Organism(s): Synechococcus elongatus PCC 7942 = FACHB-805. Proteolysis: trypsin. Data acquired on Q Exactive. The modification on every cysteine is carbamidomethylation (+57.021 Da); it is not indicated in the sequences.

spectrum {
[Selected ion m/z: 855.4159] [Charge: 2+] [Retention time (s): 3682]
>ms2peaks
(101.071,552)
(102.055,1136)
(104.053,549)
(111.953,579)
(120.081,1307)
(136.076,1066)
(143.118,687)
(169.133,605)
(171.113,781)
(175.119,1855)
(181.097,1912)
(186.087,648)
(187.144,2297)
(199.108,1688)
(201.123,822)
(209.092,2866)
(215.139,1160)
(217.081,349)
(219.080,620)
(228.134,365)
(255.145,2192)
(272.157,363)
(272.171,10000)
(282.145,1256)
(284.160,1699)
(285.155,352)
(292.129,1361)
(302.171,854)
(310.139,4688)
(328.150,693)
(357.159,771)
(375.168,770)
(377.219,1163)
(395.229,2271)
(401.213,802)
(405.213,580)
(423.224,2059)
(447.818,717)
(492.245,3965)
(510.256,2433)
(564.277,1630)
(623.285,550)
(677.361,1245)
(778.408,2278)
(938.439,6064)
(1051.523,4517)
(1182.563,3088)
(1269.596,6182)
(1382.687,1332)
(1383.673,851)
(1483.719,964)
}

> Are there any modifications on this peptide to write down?
Modifications to report: none.

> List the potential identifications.
EPTLSMICTIYEPR, 99%

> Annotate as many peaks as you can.
175.12 → y1 +R
272.17 → y2 +P
401.21 → y3 +E
564.28 → y4 +Y
677.36 → y5 +I
778.41 → y6 +T
938.44 → y7 +C
1051.52 → y8 +I
1182.56 → y9 +M
1269.60 → y10 +S
1382.69 → y11 +L
1483.72 → y12 +T
328.15 → b3 +EPT
255.15 → y2-NH3
209.09 → b2-H2O
310.14 → b3-H2O
423.22 → b4-H2O
510.26 → b5-H2O
102.06 → a1
199.11 → a2
187.14 → int(TL-CO)
201.12 → int(LS)
215.14 → int(TL)
219.08 → int(SM)
284.16 → int(TLS-H2O)
302.17 → int(TLS)
357.16 → int(ICT-H2O)
375.17 → int(ICT)
104.05 → imm. M
136.08 → imm. Y

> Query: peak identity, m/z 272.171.
Ion: y2. m/z: 272.171. Corresponds to the last 2 residues (PR), charge 1+.

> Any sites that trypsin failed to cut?
Missed sites: 0.

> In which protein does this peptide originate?
Glutamine synthetase (Synpcc7942_2156, Q31L83), residues 85 to 98 (shared; other genes: 2).

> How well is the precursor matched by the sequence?
The error is +0.5 ppm relative to the theoretical m/z of 855.4155.